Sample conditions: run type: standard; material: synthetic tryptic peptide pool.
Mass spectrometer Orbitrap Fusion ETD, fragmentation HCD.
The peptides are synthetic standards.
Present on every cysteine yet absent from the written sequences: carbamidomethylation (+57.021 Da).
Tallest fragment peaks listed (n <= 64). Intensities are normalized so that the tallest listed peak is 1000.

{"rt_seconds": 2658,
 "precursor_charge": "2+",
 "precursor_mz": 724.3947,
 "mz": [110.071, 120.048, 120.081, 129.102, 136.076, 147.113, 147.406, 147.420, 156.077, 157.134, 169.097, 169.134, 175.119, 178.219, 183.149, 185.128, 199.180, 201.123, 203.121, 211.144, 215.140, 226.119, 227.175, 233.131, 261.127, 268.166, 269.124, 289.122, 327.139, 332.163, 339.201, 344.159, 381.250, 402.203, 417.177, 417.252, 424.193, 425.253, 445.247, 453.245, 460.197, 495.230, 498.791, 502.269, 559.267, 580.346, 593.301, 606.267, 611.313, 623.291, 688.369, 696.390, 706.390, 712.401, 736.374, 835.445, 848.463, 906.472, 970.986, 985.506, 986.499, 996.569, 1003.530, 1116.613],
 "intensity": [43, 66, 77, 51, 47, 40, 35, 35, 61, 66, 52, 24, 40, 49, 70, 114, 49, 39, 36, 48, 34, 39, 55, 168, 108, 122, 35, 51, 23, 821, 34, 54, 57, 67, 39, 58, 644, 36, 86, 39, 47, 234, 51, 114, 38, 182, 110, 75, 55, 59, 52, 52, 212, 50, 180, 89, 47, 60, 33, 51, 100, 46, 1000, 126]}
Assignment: ALM[Oxidation]LPAVLQAPGNH
Confidence: fairly high, 90%
Modifications: oxidation on M3; Molecular formula: C64H106N18O18S; Precursor mass error: +6.6 ppm; Explained intensity: 73%; Bonds covered: 11 of 13; Neutral mass: 1446.775 Da; Termini: one end was not made by the enzyme; Order not shown by the fragments: A1-L2, G12-N13
Marked peaks: y1 (156.077) | y3 (327.139) | y4 (424.193) | y5 (495.230) | y6 (623.291) | y7 (736.374) | y8 (835.445) | y9 (906.472) | y10 (1003.530) | y10 2+ (502.269) | y11 (1116.613) | b2 (185.128) | b3 (332.163) | b4 (445.247) | b7 (712.401) | y6-NH3 (606.267) | y10-NH3 (986.499) | b3-CH4SO (268.166) | b4-CH4SO (381.250) | a2 (157.134) | a4 (417.252) | int(PA) (169.097) | int(LP-CO) (183.149) | int(LP) (211.144) | int(APG) (226.119) | int(LM[Oxidation]-CO) (233.131) | int(LM[Oxidation]) (261.127) | int(PGN) (269.124) | int(PAVLQA) (580.346) | H immonium (110.071)